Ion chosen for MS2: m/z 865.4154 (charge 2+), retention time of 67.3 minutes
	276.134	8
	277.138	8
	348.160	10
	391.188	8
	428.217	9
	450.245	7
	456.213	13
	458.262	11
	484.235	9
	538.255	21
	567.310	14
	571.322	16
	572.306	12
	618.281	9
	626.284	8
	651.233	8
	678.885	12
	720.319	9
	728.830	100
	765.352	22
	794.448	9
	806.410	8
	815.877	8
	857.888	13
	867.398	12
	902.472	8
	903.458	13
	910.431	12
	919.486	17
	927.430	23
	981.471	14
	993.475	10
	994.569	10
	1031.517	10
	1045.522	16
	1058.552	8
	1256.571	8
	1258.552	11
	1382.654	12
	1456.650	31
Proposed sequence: VTM(ox)GSGSLAAMAVFEDK
Reliability: 90%
Alternatives: none
Mods: oxidation on M3
Chemical formula: C73H120N18O26S2
Calculated mass: 1728.8063 Da
Precursor mass error: +5.8 ppm
Matched intensity: 21%
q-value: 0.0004
From protein: Proteasome subunit beta type-7 (PSMB7, Q99436)
Residues: 168-184
Measured neutral mass: 1728.816 Da
Order taken from the database: G4-L8, A10-V13, E15-K17
Marked peaks: 348.160 [b3] | 391.188 [y3] | 428.217 [b5-CH4SO] | 538.255 [y4] | 765.352 [y15(2+)] | 815.877 [y16(2+)] | 910.431 [y8] | 981.471 [y9] | 1382.654 [y14]

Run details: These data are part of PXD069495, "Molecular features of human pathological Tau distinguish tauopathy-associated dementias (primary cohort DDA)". Origin (species): Homo sapiens. The digesting enzyme was trypsin. MS used: timsTOF Pro.